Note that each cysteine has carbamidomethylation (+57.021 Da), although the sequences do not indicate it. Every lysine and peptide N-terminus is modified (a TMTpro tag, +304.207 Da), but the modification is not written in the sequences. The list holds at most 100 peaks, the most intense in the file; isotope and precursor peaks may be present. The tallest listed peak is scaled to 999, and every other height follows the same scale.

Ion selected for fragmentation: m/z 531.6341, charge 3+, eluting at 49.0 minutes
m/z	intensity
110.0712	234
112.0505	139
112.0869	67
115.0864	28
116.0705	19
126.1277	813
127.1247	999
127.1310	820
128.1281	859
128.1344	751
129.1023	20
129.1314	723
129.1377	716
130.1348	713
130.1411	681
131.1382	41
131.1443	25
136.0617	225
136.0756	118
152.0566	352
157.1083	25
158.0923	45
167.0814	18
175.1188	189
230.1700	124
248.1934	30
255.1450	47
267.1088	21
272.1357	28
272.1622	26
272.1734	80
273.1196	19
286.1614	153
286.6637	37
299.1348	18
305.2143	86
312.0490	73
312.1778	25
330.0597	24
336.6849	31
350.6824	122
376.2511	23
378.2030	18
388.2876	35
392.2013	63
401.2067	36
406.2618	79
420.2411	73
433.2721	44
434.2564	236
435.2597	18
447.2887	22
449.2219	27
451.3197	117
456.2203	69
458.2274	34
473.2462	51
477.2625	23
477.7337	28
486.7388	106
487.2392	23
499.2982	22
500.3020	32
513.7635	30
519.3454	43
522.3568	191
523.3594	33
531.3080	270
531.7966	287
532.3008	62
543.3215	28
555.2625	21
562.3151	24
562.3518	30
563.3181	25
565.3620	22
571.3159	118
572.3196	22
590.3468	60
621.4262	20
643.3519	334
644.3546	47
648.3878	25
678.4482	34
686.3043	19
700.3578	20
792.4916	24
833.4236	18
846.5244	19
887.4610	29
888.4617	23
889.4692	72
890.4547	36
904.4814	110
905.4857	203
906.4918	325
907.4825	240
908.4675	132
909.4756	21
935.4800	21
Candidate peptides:
1. EHETNGVAK - 99%
Modified residues: only the fixed ones
Elemental formula: C56[13C]14H115N15[15N]4O22
Precursor mass error: -0.7 ppm
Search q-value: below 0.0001
Protein: Signal transducer and activator of transcription 1-alpha/beta (STAT1, P42224)
Fragment assignments: 451.3197 is y1, 522.3568 is y2, 621.4262 is y3, 678.4482 is y4, 792.4916 is y5, 434.2564 is b1, 571.3159 is b2, 286.1614 is b2 2+, 700.3578 is b3, 350.6824 is b3 2+, 401.2067 is b4 2+, 458.2274 is b5 2+, 486.7388 is b6 2+, 392.2013 is b4-H2O 2+, 449.2219 is b5-H2O 2+, 477.7337 is b6-H2O 2+, 406.2618 is a1, 543.3215 is a2, 273.1196 is TNG internal, 110.0712 is Imm-H, 305.2143 is whole tag, 126.1277 is tag reporter, 127.1247 is tag reporter, 127.1310 is tag reporter, 128.1281 is tag reporter, 128.1344 is tag reporter, 129.1314 is tag reporter, 129.1377 is tag reporter, 130.1348 is tag reporter, 130.1411 is tag reporter, 131.1382 is tag reporter, 131.1443 is tag reporter, 286.6637 is b2 2+ 13C, 435.2597 is b1 13C, 487.2392 is b6 2+ 13C, 523.3594 is y2 13C, 572.3196 is b2 13C

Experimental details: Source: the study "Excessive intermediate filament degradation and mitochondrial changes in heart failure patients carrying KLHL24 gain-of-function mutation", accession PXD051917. Species: Homo sapiens. Enzyme: trypsin. Instrument: Orbitrap Exploris 480 (fragmentation by HCD).